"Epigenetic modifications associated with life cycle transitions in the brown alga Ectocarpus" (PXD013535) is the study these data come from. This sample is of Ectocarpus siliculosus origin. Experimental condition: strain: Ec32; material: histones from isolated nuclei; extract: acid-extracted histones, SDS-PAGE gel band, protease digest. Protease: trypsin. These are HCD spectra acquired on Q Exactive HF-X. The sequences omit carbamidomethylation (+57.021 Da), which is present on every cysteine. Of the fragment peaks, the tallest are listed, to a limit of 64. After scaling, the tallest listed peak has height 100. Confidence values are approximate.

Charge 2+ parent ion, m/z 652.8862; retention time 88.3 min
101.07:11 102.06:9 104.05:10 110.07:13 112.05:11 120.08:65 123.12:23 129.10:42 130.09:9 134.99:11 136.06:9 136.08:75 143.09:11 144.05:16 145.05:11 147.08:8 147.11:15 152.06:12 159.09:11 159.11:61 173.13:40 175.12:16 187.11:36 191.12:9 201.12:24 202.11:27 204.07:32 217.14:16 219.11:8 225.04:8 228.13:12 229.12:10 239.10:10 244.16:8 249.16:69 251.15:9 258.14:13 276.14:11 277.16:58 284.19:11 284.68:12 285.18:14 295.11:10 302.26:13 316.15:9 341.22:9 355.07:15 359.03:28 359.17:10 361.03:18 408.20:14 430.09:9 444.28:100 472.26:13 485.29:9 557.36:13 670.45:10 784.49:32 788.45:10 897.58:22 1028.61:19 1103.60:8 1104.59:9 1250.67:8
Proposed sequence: LYMINLIPSLK
Assignment confidence: 0.99
Modified residues: none | Precursor error: +0.4 ppm | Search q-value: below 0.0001 | Protein's organism: Ectocarpus siliculosus | Measured neutral mass: 1303.758 Da | Residues whose order the peaks leave open: L1-Y2, P8-L10
Peak assignments: y1 at 147.11 | y4 at 444.28 | y5 at 557.36 | y6 at 670.45 | y7 at 784.49 | y8 at 897.58 | y9 at 1028.61 | b2 at 277.16 | b3 at 408.20 | y1-H2O at 129.10 | y1-NH3 at 130.09 | a2 at 249.16 | int(INL) at 341.22 | int(MIN) at 359.17 | int(MINL) at 472.26 | immonium M at 104.05 | immonium Y at 136.08